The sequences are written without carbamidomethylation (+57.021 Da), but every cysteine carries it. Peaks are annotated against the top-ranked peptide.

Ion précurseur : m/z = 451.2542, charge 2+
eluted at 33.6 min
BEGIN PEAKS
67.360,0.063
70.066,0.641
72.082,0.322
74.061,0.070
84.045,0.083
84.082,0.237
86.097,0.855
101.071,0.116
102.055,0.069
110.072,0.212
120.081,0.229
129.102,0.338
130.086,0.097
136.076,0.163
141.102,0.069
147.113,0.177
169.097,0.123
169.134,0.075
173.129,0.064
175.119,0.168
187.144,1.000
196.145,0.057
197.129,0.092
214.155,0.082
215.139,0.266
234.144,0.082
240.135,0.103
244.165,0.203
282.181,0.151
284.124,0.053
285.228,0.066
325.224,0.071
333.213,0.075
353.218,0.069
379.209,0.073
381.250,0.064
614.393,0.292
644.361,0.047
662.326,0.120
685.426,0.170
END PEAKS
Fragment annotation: 70.066 Imm-P, 72.082 Imm-V, 84.082 Imm-K-NH3, 86.097 Imm-L/I, 129.102 y1-H2O, 130.086 y1-NH3, 147.113 y1, 240.135 b3-H2O, 244.165 y2, 325.224 y3-H2O, 644.361 y6
Candidate peptides:
#1 GSLDVSVPK (confidence 90%)
Calculated mass: 900.4916 Da; Bond coverage: 3 of 8; Organism: Ovis aries; Neutral mass: 900.494 Da; Order not shown by the fragments: G1-L3, D4-V7

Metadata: Derived from Ovis aries. Experimental condition: material: primary lymphatic muscle cells (cultured); medium: DMEM high glucose with 10% fetal bovine serum; pooling: cells pooled from three sheep by leg of origin. Digested with trypsin. Acquired on Q Exactive.